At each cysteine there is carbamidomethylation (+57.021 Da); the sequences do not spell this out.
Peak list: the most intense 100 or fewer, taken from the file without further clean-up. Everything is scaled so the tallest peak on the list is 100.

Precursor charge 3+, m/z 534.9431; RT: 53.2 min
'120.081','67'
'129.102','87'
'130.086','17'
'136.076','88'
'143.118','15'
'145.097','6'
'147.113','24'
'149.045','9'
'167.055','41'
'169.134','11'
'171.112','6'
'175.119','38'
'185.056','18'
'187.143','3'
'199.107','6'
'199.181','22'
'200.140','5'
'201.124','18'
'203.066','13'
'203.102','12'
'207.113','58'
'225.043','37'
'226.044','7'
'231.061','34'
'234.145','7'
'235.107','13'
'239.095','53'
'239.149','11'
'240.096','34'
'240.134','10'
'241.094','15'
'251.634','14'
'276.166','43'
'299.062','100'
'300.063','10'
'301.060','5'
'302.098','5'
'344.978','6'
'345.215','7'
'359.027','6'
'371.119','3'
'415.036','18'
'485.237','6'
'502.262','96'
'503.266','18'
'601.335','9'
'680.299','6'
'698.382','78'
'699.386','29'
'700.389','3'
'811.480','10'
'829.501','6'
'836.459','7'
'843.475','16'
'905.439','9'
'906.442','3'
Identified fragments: {"175.12": "y1", "276.17": "y2", "502.26": "y4", "251.63": "y4 2+", "601.34": "y5", "698.38": "y6", "231.06": "b2", "302.10": "b3", "905.44": "b8", "485.24": "y4-NH3", "371.12": "b4-H2O", "203.07": "a2", "120.08": "imm. F", "503.27": "y4 isotope", "699.39": "y6 isotope", "700.39": "y6 2nd isotope", "906.44": "b8 isotope"}
Top candidate: DDASFQKLPVPETR
Estimated probability: 99%
Also possible: none close
PTMs: none; Formula: C70H111N19O24; Error: +1.6 ppm; Explained intensity: 36%; Observed mass: 1601.807 Da; Peptide ends: one end was not made by the enzyme

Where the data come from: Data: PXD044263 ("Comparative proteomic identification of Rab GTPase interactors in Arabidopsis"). Sampled organism(s): Arabidopsis thaliana. The sample: strain: Col-0; material: roots; treatment: naphthyl acetic acid; dose: 5 µM; time: 3 days after treatment (17 days growth); medium: 0.3x Murashige and Skoog, 1% sucrose, liquid; extract: anti-GFP co-immunoprecipitation of crosslinked microsomes. Cleaved with trypsin. The instrument was Q Exactive.